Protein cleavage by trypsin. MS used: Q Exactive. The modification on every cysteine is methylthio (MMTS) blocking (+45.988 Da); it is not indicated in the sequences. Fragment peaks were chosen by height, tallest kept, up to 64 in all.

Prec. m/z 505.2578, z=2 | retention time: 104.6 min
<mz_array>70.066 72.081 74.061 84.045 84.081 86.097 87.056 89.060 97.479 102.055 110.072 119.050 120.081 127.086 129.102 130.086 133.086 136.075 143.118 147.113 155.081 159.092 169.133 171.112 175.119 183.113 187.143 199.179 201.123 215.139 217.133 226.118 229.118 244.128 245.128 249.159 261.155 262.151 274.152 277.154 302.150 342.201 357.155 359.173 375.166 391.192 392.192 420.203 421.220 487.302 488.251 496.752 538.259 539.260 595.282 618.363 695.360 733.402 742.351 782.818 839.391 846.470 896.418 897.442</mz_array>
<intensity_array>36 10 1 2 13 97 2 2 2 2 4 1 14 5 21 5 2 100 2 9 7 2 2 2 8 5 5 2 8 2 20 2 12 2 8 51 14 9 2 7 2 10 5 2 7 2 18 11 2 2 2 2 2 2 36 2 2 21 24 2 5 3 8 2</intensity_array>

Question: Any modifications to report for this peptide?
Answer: No.

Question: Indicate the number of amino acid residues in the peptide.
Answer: 9 residues.

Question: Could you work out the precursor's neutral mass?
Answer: 1008.501 Da; that is (m/z − 1.00728) times 2.

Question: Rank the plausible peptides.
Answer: LGPFGFESR
Estimated confidence: confident, 99%

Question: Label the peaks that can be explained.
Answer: [(70.066, "immonium P"), (84.045, "immonium E-18"), (86.097, "immonium L/I"), (102.055, "immonium E"), (120.081, "immonium F"), (143.118, "a2"), (171.112, "b2"), (175.119, "y1"), (245.128, "y2-17"), (262.151, "y2"), (302.150, "internal GPF"), (359.173, "internal GPFG"), (391.192, "y3"), (420.203, "y7^2"), (496.752, "prec-17^2"), (538.259, "y4"), (595.282, "y5"), (742.351, "y6"), (839.391, "y7"), (896.418, "y8")]

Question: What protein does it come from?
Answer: Nuclear migration protein NUM1 (NUM1, Q00402), residues 2587 to 2595.

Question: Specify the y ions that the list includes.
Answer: y1, y2, y3, y4, y5, y6, y7 and y8.